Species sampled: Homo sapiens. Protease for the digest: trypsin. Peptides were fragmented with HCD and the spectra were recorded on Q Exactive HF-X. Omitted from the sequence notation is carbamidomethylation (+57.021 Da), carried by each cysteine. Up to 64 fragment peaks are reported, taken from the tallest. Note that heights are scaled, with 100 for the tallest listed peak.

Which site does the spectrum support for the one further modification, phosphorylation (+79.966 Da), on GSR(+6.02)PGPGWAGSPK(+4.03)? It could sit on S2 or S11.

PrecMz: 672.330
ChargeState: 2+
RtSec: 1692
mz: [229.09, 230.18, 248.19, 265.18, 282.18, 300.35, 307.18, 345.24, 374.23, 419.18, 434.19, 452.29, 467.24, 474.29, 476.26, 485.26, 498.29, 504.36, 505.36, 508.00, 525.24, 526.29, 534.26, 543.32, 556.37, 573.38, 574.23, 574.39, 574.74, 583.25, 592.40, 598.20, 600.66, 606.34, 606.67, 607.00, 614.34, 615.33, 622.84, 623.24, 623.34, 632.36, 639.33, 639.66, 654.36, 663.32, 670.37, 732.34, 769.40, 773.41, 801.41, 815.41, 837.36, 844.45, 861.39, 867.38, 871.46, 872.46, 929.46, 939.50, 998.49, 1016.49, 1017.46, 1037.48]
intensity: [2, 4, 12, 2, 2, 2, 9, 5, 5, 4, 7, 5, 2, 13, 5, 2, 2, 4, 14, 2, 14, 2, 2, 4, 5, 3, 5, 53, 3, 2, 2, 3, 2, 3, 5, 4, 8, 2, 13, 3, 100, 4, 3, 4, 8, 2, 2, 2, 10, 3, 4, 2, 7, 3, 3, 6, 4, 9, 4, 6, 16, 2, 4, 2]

The answer is S11, corresponding to GSR(+6.02)PGPGWAGS(+79.97)PK(+4.03). Putting the modification on S11 matches b3 at 307.18, b8 at 801.41 and b9 at 872.46; putting it on S2 does not.

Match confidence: near certain, 99%
Assignments:
m/z 623.34: prec-H3PO4(2+)
m/z 998.49: b11-H3PO4
m/z 525.24: y5-H2O
m/z 248.19: y2
m/z 872.46: b9
m/z 307.18: b3
m/z 939.50: y10-H3PO4
m/z 374.23: y4-H3PO4
m/z 801.41: b8
m/z 230.18: y2-H2O
m/z 929.46: b10
m/z 1037.48: y10
m/z 615.33: b7
m/z 663.32: prec-H2O(2+)